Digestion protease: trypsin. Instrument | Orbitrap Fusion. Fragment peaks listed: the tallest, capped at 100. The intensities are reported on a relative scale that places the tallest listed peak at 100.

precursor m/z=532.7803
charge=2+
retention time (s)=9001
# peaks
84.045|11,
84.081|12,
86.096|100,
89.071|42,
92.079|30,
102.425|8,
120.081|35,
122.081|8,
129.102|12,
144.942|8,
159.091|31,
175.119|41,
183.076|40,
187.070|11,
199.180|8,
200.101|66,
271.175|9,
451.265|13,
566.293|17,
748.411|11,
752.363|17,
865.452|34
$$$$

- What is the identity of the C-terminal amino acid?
  R (arginine).

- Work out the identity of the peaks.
  y1 at 175.119, y3 at 451.265, y4 at 566.293, y5 at 752.363, y6 at 865.452, b2 at 200.101, y2-NH3 at 271.175, b2-NH3 at 183.076, imm. Q-NH3 at 84.045, imm. L/I at 86.096, imm. W at 159.091

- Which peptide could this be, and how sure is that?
  AQLWDYLR
Match confidence: high

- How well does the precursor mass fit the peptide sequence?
  The deviation from the calculated m/z of 532.7798 is +0.9 ppm.

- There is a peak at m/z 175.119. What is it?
  The identity of the m/z 175.119 peak is y1: the last residue (R), charge 1+.

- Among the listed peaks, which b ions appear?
  b2.